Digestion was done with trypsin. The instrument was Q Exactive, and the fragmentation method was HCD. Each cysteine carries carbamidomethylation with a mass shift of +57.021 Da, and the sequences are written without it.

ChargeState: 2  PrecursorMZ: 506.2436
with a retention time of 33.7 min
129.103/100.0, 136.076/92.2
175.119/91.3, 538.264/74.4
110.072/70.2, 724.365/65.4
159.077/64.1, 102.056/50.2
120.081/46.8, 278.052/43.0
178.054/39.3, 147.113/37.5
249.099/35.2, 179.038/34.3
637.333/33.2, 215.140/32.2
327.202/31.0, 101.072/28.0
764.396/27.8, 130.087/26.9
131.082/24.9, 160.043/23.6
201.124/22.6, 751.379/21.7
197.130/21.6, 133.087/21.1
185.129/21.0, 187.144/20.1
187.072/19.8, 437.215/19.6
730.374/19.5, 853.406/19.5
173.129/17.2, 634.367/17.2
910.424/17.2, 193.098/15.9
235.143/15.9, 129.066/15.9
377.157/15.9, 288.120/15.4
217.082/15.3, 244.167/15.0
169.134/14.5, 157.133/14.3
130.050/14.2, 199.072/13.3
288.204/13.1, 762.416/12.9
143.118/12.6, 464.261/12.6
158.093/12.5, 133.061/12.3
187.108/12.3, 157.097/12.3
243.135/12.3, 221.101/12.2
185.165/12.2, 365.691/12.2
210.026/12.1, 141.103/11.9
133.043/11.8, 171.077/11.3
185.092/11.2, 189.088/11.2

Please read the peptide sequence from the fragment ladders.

The uncharged mass of the precursor at m/z 506.2436 (2+) is 1010.473 Da.

y series, C-terminal residue first, counted from water plus a proton (19.018):
y1 175.119: +156.101 = R
y3 437.215: +262.096 = a gap consistent with D + F, or M + M
y4 538.264: +101.049 = T
y5 637.333: +99.069 = V
y6 724.365: +87.032 = S
y7 853.406: +129.041 = E
y8 910.424: +57.018 = G
How far from the last y ion to MH+? 101.06 = T

b-ion series, N-terminus onward, starting at 1.007 (a proton):
b2 159.077: +158.070 = a gap consistent with A + S, or G + T
b3 288.120: +129.043 = E

These singly charged ions give only part of the sequence: TGESVT(262.096 Da)R.

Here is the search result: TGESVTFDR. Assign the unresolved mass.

The gap of 262.096 is FD, calculated 262.095.
Calculated mass 1010.467 Da; observed 1010.473 Da.

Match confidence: confident
Peak assignments:
102.056  immonium E
120.081  immonium F
131.082  a2
158.093  y1-NH3
159.077  b2
175.119  y1
288.120  b3
437.215  y3
538.264  y4
637.333  y5
724.365  y6
853.406  y7
910.424  y8